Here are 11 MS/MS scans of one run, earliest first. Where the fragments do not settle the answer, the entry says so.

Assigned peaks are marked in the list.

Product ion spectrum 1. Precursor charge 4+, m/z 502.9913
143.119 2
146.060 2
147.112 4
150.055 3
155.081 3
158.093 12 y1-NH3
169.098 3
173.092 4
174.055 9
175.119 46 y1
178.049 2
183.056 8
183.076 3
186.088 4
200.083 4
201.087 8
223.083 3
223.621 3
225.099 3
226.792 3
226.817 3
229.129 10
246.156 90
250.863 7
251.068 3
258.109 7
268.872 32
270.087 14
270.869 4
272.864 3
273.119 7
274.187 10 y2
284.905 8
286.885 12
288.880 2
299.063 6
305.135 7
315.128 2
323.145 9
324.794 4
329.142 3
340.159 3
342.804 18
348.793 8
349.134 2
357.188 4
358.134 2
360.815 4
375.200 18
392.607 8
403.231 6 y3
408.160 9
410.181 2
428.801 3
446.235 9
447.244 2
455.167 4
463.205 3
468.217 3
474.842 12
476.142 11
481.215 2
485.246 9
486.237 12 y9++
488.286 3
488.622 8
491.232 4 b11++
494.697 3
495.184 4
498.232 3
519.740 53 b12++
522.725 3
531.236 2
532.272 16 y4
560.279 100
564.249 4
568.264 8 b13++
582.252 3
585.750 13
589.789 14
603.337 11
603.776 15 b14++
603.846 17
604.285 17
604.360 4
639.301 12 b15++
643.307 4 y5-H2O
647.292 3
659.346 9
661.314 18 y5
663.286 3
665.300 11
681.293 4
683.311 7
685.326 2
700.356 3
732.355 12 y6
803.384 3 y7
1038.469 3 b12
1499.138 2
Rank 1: TGSRPSSHGGGGPAAAEEEVR (prob. 0.99)
Chemical formula: C80H129N29O32 | Precursor mass error: +0.1 ppm | Cleavages seen: 10 of 20 | Order not shown by the fragments: T1-G11

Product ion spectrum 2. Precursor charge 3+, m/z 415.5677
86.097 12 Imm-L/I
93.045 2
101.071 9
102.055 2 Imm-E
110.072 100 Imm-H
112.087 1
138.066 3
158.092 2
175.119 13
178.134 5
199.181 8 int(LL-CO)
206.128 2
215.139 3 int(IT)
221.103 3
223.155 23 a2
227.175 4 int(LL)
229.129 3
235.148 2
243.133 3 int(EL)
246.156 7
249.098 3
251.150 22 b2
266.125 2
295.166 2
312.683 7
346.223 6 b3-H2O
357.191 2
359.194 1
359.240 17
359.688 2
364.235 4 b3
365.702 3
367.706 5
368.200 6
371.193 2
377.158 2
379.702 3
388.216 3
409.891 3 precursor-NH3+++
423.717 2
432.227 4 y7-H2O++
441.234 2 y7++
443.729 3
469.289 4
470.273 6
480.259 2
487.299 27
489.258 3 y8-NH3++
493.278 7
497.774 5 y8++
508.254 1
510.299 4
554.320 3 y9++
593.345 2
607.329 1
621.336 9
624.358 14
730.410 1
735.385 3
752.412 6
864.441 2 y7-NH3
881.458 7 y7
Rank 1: HLLDELYITK (prob. 0.30); TSEVVEIQALR (prob. 0.20); another sequence or form (prob. 0.50)

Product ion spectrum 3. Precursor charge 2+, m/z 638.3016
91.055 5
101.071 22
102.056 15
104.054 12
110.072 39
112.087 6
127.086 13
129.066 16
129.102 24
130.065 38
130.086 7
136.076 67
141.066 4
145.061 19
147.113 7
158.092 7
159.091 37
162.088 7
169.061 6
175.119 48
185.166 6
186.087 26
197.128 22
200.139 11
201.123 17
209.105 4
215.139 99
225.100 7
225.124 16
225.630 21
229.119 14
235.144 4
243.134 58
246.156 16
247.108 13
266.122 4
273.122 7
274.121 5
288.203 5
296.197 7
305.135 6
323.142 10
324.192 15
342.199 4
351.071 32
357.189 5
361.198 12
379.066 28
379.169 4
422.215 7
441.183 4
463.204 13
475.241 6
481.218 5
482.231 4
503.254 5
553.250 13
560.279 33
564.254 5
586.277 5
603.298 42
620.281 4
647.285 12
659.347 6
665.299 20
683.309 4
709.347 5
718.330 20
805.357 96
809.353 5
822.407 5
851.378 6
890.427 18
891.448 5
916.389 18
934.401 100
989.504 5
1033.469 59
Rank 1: unassigned

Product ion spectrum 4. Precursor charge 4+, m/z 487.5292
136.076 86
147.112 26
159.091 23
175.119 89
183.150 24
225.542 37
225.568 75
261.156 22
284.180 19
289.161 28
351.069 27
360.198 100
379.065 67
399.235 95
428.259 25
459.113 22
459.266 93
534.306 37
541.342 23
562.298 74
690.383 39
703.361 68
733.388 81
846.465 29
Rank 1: none found

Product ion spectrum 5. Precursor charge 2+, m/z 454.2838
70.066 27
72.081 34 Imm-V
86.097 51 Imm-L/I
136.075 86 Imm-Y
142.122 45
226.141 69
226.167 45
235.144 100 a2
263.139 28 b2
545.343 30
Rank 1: VYLKEKK (prob. 0.60); another sequence or form (prob. 0.40)

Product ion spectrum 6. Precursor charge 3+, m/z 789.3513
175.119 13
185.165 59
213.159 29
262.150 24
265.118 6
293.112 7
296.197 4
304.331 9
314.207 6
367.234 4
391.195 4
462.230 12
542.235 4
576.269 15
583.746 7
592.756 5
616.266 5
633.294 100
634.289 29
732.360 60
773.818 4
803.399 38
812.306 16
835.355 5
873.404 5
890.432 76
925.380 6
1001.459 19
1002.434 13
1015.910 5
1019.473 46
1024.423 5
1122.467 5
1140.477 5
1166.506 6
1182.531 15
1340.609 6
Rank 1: none found

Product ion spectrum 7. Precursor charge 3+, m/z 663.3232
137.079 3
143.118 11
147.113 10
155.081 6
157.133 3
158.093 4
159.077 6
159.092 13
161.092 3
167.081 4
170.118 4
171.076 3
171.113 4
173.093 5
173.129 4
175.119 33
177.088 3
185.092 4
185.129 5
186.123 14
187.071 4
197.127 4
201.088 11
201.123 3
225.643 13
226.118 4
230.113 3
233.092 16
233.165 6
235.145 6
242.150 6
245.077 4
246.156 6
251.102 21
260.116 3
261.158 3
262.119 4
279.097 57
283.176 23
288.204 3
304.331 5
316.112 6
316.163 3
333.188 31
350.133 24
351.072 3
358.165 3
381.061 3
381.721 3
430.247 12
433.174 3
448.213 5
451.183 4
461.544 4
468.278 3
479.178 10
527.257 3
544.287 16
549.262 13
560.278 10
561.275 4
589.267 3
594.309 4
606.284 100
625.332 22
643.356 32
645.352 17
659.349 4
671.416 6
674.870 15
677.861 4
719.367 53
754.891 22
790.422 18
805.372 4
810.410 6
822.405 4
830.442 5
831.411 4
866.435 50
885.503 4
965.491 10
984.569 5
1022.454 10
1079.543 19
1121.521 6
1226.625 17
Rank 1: not identified

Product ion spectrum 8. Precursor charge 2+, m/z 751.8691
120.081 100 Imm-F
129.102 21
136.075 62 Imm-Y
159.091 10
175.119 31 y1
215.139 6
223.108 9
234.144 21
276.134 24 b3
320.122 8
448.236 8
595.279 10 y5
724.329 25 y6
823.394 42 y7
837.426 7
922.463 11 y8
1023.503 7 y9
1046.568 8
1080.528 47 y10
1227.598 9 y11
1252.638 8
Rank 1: AGFFGTVVEYGAER (prob. 0.99)
Chemical formula: C69H99N17O21 | Precursor mass error: +2.3 ppm | Cleavages seen: 8 of 13 | Order not shown by the fragments: A1-F3, Y10-E13

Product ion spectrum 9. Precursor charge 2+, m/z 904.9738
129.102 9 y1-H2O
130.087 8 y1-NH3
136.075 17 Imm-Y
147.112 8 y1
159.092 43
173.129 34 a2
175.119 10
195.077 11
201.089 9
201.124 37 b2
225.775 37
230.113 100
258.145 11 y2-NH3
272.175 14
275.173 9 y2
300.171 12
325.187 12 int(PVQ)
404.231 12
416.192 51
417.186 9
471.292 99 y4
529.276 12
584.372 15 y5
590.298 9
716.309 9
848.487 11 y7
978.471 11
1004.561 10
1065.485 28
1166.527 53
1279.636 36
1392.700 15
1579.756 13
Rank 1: SLEAEGFQVTYLPVQK (prob. 0.90)
Chemical formula: C83H129N19O26 | Precursor mass error: -1.4 ppm | Cleavages seen: 6 of 15 | Order not shown by the fragments: S1-L2, E3-V9, T10-Y11, P13-V14

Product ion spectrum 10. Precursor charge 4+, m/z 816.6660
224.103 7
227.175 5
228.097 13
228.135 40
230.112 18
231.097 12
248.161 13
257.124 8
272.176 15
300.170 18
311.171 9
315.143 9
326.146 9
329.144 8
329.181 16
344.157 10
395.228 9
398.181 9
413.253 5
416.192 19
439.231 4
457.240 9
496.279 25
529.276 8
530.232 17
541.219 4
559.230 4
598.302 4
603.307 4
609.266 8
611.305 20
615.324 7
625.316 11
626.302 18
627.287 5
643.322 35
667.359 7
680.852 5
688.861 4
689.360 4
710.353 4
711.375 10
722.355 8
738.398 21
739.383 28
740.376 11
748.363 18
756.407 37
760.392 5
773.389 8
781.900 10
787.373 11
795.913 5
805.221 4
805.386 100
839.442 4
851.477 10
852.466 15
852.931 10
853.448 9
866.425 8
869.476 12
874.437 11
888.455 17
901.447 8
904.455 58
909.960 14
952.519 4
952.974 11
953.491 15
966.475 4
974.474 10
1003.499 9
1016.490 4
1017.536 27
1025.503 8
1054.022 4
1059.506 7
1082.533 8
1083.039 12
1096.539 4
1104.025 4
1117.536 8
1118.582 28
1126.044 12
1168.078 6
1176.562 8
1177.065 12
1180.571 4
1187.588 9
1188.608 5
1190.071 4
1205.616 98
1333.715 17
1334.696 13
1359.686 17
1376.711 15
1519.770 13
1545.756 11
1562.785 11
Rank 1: no reliable match

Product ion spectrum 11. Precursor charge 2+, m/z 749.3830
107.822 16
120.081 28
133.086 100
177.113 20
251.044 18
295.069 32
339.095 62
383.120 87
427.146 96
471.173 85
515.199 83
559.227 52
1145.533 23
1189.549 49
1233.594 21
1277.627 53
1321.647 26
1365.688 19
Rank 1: none found

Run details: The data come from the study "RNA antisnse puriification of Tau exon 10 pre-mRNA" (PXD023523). Taxon: Homo sapiens. Experimental condition: strain: SH-SY5Y; material: cells; genotype: stably expressing Tau minigene; treatment: Tau minigene pre-mRNA probe pull-down; extract: RNA antisense purification after UV crosslinking. The sample was digested using trypsin. Setup: Q Exactive HF, HCD.